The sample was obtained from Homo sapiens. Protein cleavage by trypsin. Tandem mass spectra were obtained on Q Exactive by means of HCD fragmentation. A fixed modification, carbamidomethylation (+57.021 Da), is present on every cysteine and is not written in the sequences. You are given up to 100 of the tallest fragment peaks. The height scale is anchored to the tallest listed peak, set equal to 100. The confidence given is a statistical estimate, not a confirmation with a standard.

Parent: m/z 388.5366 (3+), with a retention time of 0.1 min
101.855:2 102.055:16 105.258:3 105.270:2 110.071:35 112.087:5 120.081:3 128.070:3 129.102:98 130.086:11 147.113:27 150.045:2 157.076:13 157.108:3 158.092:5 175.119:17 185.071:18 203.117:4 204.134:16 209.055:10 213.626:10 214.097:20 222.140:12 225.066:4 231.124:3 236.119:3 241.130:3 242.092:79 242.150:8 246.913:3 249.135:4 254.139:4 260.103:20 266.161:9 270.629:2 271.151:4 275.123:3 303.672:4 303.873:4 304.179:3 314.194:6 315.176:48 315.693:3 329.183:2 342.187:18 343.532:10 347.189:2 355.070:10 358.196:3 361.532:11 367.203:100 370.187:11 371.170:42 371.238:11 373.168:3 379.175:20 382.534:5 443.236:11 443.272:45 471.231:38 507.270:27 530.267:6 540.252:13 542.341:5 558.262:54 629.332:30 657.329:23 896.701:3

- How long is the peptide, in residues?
  The peptide is 10 residues long.

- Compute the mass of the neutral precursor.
  The value is 1162.588 Da, the product of (m/z − 1.00728) and 3.

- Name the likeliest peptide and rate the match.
  RNAESVKGM(ox)R
Posterior probability: 99%

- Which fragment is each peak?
  102.055 immonium E; 112.087 immonium R-NH3; 157.108 y1-H2O; 158.092 y1-NH3; 175.119 y1; 222.140 y4-CH4SO++; 236.119 b4++; 254.139 y4++; 270.629 b5-H2O++; 271.151 b2; 303.672 y5++; 314.194 a3; 315.176 y3-CH4SO; 342.187 b3; 347.189 y6++; 367.203 p-CH4SO+++; 379.175 y3; 382.534 p-H2O+++; 443.236 a4; 443.272 y4-CH4SO; 471.231 b4; 507.270 y4; 530.267 a5; 540.252 b5-H2O; 542.341 y5-CH4SO; 558.262 b5; 629.332 a6; 657.329 b6

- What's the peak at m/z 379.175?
  m/z 379.175 = y3; the last 3 residues (GMR), charge 1+.